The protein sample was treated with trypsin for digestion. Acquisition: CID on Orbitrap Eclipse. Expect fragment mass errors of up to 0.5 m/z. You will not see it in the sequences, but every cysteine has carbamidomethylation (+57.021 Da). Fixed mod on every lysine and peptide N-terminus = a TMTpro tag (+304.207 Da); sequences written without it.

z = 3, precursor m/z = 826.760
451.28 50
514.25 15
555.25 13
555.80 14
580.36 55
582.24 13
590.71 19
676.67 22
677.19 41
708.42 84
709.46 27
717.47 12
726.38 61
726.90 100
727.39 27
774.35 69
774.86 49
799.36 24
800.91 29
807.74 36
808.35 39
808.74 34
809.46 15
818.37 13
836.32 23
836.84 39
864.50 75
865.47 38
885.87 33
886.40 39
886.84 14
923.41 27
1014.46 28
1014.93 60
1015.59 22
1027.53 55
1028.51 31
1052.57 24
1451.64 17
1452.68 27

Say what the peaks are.
y3 = 708.42; y5 = 864.50; b12 2+ = 726.38; b17 2+ = 1014.93; y6 = 1027.53; y2 = 580.36; y1 = 451.28; b11 2+ = 677.19; b14 2+ = 836.84; b15 2+ = 886.40; b13 2+ = 808.35; y5 isotope = 865.47; y6 isotope = 1028.51; b6 = 923.41; y3 isotope = 709.46; b13-H2O 2+ or b13-NH3 2+ = 799.36; b7 = 1052.57; b9 2+ = 590.71; b12 = 1451.64; y6 2+ = 514.25; b9-H2O 2+ or b9-NH3 2+ = 582.24; b12-H2O 2+ = 717.47

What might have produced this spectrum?
M[Oxidation]SLDGVEGADGVYGVQEK
Est. probability: 99%